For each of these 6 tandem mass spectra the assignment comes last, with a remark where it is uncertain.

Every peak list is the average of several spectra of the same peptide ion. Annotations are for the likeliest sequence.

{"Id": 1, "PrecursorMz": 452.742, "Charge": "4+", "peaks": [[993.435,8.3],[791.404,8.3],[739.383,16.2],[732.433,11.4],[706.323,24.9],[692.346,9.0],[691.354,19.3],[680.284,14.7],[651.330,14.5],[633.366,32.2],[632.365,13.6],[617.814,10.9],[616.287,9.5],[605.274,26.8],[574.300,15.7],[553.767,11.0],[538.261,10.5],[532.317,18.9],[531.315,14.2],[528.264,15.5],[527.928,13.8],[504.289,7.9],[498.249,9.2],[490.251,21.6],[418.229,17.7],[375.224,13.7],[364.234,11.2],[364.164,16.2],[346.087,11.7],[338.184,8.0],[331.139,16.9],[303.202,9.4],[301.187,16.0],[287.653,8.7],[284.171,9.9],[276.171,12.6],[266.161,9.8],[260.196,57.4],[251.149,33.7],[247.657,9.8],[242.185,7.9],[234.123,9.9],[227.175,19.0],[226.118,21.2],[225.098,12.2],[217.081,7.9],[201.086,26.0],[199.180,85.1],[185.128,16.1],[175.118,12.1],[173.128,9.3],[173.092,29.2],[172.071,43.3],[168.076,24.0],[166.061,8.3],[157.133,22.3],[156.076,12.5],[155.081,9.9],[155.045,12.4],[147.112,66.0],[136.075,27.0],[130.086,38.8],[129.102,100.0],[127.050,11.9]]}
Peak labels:
* 147.112 = y1
* 284.171 = y2
* 739.383 = y6
* 553.767 = y9 2+
* 617.814 = y10 2+
* 691.354 = y11 2+
* 791.404 = y13 2+
* 527.928 = y13 3+
* 227.175 = b2
* 129.102 = y1-H2O
* 130.086 = y1-NH3
* 266.161 = y2-H2O
* 651.330 = y5-NH3
* 199.180 = a2
* 528.264 = y13 3+ isotope
Call: LLAEFKTEHAQQQHK
Confidence: very strong
Chemical formula: C80H126N24O24
Theoretical neutral mass: 1806.9377 Da
Organism: Escherichia coli

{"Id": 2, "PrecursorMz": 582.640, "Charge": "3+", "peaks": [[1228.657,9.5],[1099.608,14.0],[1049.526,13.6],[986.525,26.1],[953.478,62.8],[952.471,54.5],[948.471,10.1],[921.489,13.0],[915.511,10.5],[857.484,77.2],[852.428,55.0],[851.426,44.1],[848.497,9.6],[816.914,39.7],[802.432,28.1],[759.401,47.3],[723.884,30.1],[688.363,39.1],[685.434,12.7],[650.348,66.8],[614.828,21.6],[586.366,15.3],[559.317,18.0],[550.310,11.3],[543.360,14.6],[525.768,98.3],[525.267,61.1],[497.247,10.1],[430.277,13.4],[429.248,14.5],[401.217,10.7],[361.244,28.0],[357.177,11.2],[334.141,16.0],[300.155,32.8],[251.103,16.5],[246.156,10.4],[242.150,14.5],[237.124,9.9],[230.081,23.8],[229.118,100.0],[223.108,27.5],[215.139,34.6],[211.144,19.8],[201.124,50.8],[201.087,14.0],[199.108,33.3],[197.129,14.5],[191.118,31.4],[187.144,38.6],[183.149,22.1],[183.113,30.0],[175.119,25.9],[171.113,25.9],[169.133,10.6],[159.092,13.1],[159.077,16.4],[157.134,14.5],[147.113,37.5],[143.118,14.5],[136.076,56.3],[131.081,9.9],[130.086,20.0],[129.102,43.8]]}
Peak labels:
* 147.113 = y1
* 361.244 = y3
* 857.484 = y7
* 429.248 = y7 2+
* 986.525 = y8
* 1099.608 = y9
* 550.310 = y9 2+
* 1228.657 = y10
* 614.828 = y10 2+
* 650.348 = y11 2+
* 723.884 = y12 2+
* 759.401 = y13 2+
* 816.914 = y14 2+
* 229.118 = b2
* 300.155 = b3
* 129.102 = y1-H2O
* 130.086 = y1-NH3
* 201.124 = a2
* 334.141 = int(DAF)
* 497.247 = int(PQRN[Deamidated])
Call: LDAFAELEPQRN[Deamidated]TIK
Confidence: very strong
Chemical formula: C77H124N20O26
Theoretical neutral mass: 1744.8996 Da
Organism: Escherichia coli

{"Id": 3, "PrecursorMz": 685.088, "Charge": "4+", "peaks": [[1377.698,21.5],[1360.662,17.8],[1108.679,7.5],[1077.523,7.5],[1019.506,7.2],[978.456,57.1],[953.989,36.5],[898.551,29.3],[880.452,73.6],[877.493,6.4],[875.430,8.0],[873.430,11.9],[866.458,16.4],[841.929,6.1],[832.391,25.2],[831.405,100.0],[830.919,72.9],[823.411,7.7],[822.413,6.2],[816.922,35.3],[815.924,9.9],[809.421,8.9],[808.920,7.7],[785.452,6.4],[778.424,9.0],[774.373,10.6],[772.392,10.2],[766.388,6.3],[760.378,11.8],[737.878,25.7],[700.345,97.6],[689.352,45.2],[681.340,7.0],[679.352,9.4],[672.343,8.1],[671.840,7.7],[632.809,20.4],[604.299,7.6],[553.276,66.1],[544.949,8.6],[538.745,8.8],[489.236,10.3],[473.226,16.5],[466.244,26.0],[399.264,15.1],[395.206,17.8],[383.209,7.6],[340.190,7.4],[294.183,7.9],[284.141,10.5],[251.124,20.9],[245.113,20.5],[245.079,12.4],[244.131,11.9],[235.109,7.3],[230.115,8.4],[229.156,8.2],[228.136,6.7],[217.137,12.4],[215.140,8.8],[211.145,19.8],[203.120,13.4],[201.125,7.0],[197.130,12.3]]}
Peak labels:
* 395.206 = y3
* 466.244 = y4
* 553.276 = y5
* 700.345 = y6
* 978.456 = y8
* 1077.523 = y9
* 1360.662 = y11
* 875.430 = y23 3+
* 228.136 = b3
* 1377.698 = b13
* 689.352 = b13 2+
* 737.878 = b14 2+
* 830.919 = b15 2+
* 880.452 = b16 2+
* 953.989 = b17 2+
* 1019.506 = b18 2+
* 822.413 = b15-NH3 2+
* 235.109 = int(FS)
* 284.141 = int(PW)
* 383.209 = int(PWV)
Call: LGGAQQHDSVRLDPWVFMFSAGYR
Confidence: strong
Chemical formula: C124H181N35O34S
Theoretical neutral mass: 2736.3231 Da
Organism: Escherichia coli

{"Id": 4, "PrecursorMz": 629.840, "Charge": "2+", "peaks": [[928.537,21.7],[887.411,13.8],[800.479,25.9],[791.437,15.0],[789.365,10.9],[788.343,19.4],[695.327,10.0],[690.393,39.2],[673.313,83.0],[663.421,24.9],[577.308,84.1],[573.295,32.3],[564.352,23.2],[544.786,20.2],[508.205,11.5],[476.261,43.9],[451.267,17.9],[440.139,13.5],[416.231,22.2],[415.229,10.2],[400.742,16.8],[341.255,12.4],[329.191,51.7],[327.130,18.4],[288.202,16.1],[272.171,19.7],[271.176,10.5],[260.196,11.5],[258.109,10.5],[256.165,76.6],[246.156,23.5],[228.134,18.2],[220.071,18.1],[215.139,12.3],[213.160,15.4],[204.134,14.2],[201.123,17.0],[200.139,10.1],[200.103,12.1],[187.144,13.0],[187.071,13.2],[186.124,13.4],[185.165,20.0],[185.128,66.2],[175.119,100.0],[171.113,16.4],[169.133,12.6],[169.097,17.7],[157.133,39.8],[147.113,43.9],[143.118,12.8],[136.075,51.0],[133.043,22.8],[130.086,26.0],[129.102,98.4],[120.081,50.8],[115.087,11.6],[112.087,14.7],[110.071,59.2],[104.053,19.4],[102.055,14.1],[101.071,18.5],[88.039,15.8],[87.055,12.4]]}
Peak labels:
* 175.119 = y1
* 288.202 = y2
* 451.267 = y3
* 564.352 = y4
* 663.421 = y5
* 800.479 = y6
* 400.742 = y6 2+
* 928.537 = y8
* 544.786 = y9 2+
* 573.295 = y10 2+
* 171.113 = b2
* 695.327 = b7
* 271.176 = y2-NH3
* 143.118 = a2
* 110.071 = H immonium
* 112.087 = R-NH3 immonium
* 133.043 = C(cam) immonium
* 136.075 = Y immonium
Call: LGC[Carbamidomethyl]GAHVIYLR
Confidence: very strong
Chemical formula: C56H91N17O14S
Theoretical neutral mass: 1257.6652 Da
Organism: Escherichia coli

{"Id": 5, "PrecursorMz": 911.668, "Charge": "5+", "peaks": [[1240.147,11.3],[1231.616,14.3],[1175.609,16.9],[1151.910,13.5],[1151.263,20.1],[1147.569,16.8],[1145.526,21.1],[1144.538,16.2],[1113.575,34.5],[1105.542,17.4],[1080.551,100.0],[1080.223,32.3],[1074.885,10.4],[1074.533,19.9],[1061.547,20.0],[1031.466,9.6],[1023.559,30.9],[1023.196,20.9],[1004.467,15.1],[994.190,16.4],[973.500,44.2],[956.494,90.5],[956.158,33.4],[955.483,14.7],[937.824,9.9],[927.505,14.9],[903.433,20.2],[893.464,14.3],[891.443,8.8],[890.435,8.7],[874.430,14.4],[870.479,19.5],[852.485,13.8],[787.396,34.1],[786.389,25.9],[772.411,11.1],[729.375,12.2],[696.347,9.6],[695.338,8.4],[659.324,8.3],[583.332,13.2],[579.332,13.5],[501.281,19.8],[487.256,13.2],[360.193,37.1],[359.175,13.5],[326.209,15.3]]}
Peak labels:
* 487.256 = y8 2+
* 579.332 = y10 2+
* 772.411 = y14 2+
* 870.479 = y16 2+
* 1175.609 = y22 2+
* 893.464 = y25 3+
* 956.158 = y27 3+
* 1080.223 = y31 3+
* 874.430 = b8
* 973.500 = b9
* 955.483 = b9-H2O
* 956.494 = b9-NH3
* 1080.551 = y31 3+ isotope
Call: LFAEEGLNVMLVGDSLGMTVQGHDSTLPVTVADIAYHTAAVRR
Confidence: weak

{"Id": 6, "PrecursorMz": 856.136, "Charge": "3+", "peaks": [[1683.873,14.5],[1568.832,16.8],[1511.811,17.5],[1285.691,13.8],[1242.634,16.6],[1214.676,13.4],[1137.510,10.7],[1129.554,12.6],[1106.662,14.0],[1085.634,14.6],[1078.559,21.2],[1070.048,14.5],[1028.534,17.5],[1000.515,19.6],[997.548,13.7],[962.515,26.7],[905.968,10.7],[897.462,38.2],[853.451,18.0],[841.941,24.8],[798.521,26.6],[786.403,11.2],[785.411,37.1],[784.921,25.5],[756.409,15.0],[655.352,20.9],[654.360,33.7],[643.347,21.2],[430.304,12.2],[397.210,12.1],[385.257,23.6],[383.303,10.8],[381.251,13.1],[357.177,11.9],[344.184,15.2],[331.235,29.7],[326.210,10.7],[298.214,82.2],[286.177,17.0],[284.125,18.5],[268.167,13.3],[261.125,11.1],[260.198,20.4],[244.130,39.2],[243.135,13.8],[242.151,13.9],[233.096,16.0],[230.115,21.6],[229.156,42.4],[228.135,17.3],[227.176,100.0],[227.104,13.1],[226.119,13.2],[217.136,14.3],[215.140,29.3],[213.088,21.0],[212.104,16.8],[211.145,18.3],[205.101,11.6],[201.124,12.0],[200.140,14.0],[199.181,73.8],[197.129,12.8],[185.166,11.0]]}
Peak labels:
* 260.198 = y2
* 331.235 = y3
* 430.304 = y4
* 1085.634 = y9
* 1214.676 = y10
* 1511.811 = y13
* 756.409 = y13 2+
* 1568.832 = y14
* 784.921 = y14 2+
* 841.941 = y15 2+
* 905.968 = y16 2+
* 962.515 = y17 2+
* 1078.559 = y19 2+
* 227.176 = b2
* 298.214 = b3
* 897.462 = y16-NH3 2+
* 1070.048 = y19-NH3 2+
* 199.181 = a2
* 197.129 = int(IT-H2O)
* 205.101 = int(TM-CO)
* 215.140 = int(IT)
* 227.104 = int(PE)
* 233.096 = int(TM)
* 242.151 = int(LQ)
* 243.135 = int(IE)
* 268.167 = int(AIT-H2O)
* 284.125 = int(GPE)
* 286.177 = int(AIT)
* 785.411 = y14 2+ isotope
Call: LLAITMLQNGPEAEHIEYLVALK
Confidence: very strong
Chemical formula: C117H192N28O34S
Theoretical neutral mass: 2565.3876 Da

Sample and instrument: The biological material was derived from Escherichia coli. Frag. method: HCD.